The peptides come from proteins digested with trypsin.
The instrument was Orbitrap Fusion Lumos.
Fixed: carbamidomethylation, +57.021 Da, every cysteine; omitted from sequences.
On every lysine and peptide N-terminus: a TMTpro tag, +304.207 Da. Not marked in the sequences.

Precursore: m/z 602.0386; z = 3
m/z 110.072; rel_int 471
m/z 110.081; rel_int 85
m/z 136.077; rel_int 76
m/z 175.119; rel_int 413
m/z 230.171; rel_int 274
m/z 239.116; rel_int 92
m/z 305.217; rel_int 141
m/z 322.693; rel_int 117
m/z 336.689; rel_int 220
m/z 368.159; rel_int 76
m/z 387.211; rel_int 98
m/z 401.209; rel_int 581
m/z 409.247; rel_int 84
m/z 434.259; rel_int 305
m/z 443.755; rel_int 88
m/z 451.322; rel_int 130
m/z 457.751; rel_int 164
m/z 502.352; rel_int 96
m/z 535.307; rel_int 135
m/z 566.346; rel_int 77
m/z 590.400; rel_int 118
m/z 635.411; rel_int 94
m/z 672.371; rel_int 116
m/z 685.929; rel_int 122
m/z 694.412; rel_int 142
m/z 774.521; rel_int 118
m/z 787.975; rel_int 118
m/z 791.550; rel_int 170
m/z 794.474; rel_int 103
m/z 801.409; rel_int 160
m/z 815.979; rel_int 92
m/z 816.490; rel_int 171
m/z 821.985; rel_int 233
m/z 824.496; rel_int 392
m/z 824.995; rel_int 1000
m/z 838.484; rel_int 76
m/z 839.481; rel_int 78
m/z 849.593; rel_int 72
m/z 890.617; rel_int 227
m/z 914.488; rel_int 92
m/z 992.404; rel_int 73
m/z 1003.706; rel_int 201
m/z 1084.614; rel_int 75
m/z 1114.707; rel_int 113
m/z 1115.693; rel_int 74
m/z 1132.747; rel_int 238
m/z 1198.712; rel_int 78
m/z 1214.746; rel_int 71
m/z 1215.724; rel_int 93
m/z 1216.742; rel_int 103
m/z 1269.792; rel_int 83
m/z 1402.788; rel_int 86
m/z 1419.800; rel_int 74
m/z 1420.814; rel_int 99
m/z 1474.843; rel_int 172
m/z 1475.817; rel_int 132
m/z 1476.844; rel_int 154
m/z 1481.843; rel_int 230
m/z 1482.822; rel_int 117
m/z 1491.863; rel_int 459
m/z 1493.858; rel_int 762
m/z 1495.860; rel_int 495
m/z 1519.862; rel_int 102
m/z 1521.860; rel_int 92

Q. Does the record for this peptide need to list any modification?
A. None.

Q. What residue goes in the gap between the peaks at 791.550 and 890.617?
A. The observed gap, 99.067, agrees with the residue mass of valine (V), 99.068.

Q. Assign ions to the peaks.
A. 175.119 y1 +R | 791.550 y4 +ALK | 890.617 y5 +V | 1003.706 y6 +I | 502.352 y6(2+) | 1132.747 y7 +E | 1269.792 y8 +H | 635.411 y8(2+) | 685.929 y9(2+) +T | 434.259 b1 +E | 535.307 b2 +T | 672.371 b3 +H | 336.689 b3(2+) | 801.409 b4 +E | 401.209 b4(2+) | 914.488 b5 +I | 457.751 b5(2+) | 1084.614 b7 +VA | 590.400 y2-17 | 774.521 y4-17 | 1115.693 y7-17 | 368.159 internal THE | 110.072 H immonium | 305.217 cleaved tag

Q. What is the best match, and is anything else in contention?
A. ETHEIVALKR
Posterior probability: 0.99

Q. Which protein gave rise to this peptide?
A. Cyclin-dependent kinase 5 (Cdk5, P49615), residues 25 to 34.

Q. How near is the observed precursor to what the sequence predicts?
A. Referenced to the computed m/z of 602.0361, the error is +4.2 ppm.